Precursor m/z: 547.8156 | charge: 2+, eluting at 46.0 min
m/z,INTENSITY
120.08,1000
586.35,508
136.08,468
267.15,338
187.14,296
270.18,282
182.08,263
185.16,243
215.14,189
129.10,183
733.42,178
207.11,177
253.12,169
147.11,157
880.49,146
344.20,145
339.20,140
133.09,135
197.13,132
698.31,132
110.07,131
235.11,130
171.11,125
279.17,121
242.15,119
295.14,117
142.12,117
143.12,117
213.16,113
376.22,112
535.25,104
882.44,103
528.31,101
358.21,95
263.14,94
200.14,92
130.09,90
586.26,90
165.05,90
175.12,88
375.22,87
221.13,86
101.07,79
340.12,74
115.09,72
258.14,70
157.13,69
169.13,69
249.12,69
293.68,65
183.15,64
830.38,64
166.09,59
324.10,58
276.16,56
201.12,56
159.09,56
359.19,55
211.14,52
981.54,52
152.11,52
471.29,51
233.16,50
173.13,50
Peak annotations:
147.11 y1 +K
376.22 y3 +QT
586.35 y5 +PI
293.68 y5++
733.42 y6 +F
880.49 y7 +F
981.54 y8 +T
215.14 b2 +LT
129.10 y1-H2O
130.09 y1-NH3
358.21 y3-H2O
359.19 y3-NH3
471.29 y4-H2O
197.13 b2-H2O
344.20 b3-H2O
187.14 a2
339.20 internal PIQ
101.07 imm(Q)
120.08 imm(F)
Interpretation: LTFFPIQTK (prob. 99%)
Modified residues: none
Chemical formula: C54H83N11O13
Monoisotopic mass: 1093.6172 Da
Error: -0.5 ppm
Share of listed intensity explained: 41%
Bond coverage: 6 of 8
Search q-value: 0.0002
Measured neutral mass: 1093.617 Da
Order not fixed by the main ion series: P5-I6, Q7-T8
Probable second peptide in the scan: VSDHFPFIYC[Carbamidomethyl]VEK/3 at m/z 547.60, with y2 276.16, y3 375.22, y4 535.25, b5 586.26, y5 698.31, b7 830.38

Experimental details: Sample organism: Arabidopsis thaliana. The proteins underwent trypsin digestion. The measurements used LTQ as the mass spectrometer and HCD for fragmentation.